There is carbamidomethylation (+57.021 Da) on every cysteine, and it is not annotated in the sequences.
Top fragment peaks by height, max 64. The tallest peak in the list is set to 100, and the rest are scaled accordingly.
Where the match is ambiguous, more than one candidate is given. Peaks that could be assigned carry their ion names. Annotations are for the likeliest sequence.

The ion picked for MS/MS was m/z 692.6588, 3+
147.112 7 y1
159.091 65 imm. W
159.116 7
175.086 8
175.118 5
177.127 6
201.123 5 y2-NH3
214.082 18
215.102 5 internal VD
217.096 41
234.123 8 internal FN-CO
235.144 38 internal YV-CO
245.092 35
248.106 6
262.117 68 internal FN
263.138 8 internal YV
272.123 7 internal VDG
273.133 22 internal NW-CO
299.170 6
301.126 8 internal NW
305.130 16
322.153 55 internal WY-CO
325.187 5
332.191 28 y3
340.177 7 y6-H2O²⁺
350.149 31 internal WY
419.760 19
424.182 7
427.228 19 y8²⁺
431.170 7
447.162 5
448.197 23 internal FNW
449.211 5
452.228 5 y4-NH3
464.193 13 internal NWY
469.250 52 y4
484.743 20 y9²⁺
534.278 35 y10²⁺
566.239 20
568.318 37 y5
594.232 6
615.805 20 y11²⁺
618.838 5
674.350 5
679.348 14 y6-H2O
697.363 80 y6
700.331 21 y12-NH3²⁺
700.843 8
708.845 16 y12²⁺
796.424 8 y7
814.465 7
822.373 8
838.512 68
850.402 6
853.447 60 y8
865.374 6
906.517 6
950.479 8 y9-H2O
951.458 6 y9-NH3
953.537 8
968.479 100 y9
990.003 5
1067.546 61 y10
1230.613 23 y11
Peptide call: [+42.0106]-EVQFNWYVDGVEVHNAK
Estimated confidence: fairly high
Monoisotopic mass: 2074.9749 Da
Error: -9.8 ppm
Intensity explained: 74%
Backbone bonds with an ion: 11 of 16
Precursor neutral mass: 2074.955 Da
Residues the ladder does not order: E1-N5, N15-A16

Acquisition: In terms of species, the sample is from Homo sapiens. Recorded for this sample: material: urine; method: MStern blot, Q Exactive, 75 min gradient, DDA. Note that fragmentation was by HCD.